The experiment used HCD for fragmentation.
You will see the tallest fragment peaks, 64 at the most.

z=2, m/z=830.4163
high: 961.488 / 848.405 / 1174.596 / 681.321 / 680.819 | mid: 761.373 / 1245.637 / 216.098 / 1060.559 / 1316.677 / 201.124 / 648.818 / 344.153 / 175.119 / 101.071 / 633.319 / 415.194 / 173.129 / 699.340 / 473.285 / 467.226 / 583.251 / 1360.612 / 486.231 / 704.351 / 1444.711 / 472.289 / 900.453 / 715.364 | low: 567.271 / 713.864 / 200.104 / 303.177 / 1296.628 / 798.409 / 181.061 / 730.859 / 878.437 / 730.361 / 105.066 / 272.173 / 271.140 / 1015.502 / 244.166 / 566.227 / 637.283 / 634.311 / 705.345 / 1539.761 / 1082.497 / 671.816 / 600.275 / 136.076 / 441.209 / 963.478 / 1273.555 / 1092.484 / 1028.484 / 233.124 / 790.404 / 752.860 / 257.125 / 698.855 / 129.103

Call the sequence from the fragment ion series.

Neutral precursor mass: 1658.818 Da, from m/z 830.4163 at charge 2+.

y ions, from the C-terminus, starting at water plus a proton (19.018):
y1 175.119: +156.101 = R
y2 303.177: +128.058 = Q
y4 473.285: +170.108 = possibly A + V, or G + L/I (order not shown)
y5 633.319: +160.034 = C(+57.02)
y6 704.351: +71.032 = A
y7 761.373: +57.022 = G
y8 848.405: +87.032 = S
y9 961.488: +113.083 = L/I
y10 1060.559: +99.071 = V
y11 1174.596: +114.037 = N
y12 1245.637: +71.041 = A
y13 1316.677: +71.040 = A
Last y -> MH+ (whole peptide): 343.15 = a gap of unknown composition

For the b series, read from the N-terminus and start from a proton (1.007):
b2 216.098: +215.091 = possibly N + T, or Q + S (order not shown)
b3 344.153: +128.055 = Q
b4 415.194: +71.041 = A
b5 486.231: +71.037 = A
b6 600.275: +114.044 = N
b7 699.340: +99.065 = V

Result: (215.091 Da)QAANVLSGAC(+57.02)(170.108 Da)QR, incomplete where a mass is shown. L is written for L/I.

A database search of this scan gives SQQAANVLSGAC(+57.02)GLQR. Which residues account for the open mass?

215.091 = SQ (calculated 215.091)
170.108 = GL (calculated 170.106)
Calculated mass 1658.816 Da; observed 1658.818 Da.

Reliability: secure
Labelled peaks: 101.071 (imm Q) | 173.129 (int(LS-CO)) | 175.119 (y(1)) | 200.104 (int(QA)) | 201.124 (int(LS)) | 216.098 (b(2)) | 257.125 (int(QQ)) | 271.140 (int(QAA)) | 303.177 (y(2)) | 344.153 (b(3)) | 415.194 (b(4)) | 473.285 (y(4)) | 486.231 (b(5)) | 583.251 (b(6)-NH3) | 600.275 (b(6)) | 633.319 (y(5)) | 699.340 (b(7)) | 704.351 (y(6)) | 713.864 (y(14)-H2O++) | 761.373 (y(7)) | 848.405 (y(8)) | 961.488 (y(9)) | 1060.559 (y(10)) | 1174.596 (y(11)) | 1245.637 (y(12)) | 1316.677 (y(13))